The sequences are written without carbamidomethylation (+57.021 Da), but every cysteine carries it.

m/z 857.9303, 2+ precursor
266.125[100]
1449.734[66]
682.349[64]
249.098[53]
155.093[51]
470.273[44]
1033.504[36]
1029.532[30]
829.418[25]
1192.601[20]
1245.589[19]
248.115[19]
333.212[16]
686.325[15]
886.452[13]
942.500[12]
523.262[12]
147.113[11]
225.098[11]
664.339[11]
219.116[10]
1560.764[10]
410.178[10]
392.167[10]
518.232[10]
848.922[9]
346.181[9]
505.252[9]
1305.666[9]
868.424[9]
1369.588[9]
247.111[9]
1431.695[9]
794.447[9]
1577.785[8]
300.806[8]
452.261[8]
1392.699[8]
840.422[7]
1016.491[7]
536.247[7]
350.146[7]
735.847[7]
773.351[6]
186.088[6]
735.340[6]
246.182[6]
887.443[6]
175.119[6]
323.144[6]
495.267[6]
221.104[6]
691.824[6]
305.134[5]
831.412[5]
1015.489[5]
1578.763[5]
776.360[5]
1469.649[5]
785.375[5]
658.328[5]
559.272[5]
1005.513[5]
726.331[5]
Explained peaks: y1 +K = 147.113, y2 +V = 246.182, y3 +S = 333.212, y4 +H = 470.273, y6 +PD = 682.349, y7 +F = 829.418, y8 +L = 942.500, y9 +S = 1029.532, y10 +Y = 1192.601, y11 +L = 1305.666, y12 +S = 1392.699, y13 +G = 1449.734, y14 +Q = 1577.785, b2 +HQ = 266.125, b3 +G = 323.144, b4 +S = 410.178, b5 +L = 523.262, b6 +Y = 686.325, b7 +S = 773.351, b8 +L = 886.452, b9 +F = 1033.504, b11 +PD = 1245.589, b12(2+) +H = 691.824, b13(2+) +S = 735.340, y4-H2O = 452.261, y6-H2O = 664.339, y14-NH3 = 1560.764, b2-H2O = 248.115, b2-NH3 = 249.098, b3-H2O = 305.134, b4-H2O = 392.167, b5-H2O = 505.252, b8-H2O = 868.424, b9-H2O = 1015.489, b9-NH3 = 1016.491, b13-H2O(2+) = 726.331, b14-NH3(2+) = 776.360, a5 = 495.267, a6 = 658.328, a9 = 1005.513, precursor-H2O(2+) = 848.922, QG internal = 186.088, HS internal = 225.098, PDH internal = 350.146, PDHSV internal = 536.247, b13(2+) 13C = 735.847
Sequences that fit:
1) HQGSLYSLFPDHSVK - very high, 99%
Mods: none; Calculated mass: 1713.8475 Da; Precursor error: -0.8 ppm; Explained intensity: 82%; Organism: Rattus norvegicus; Neutral mass: 1713.846 Da; Residues the ladder does not order: P10-D11

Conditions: Organism of origin: Rattus norvegicus. Conditions of this sample: strain: Sprague-Dawley; material: liver; treatment: disulfiram; dose: 100 mg/kg body weight; medium: standard diet; time: 12 weeks. Proteins were subjected to digestion with trypsin. Mass spectrometer Q Exactive, fragmentation HCD.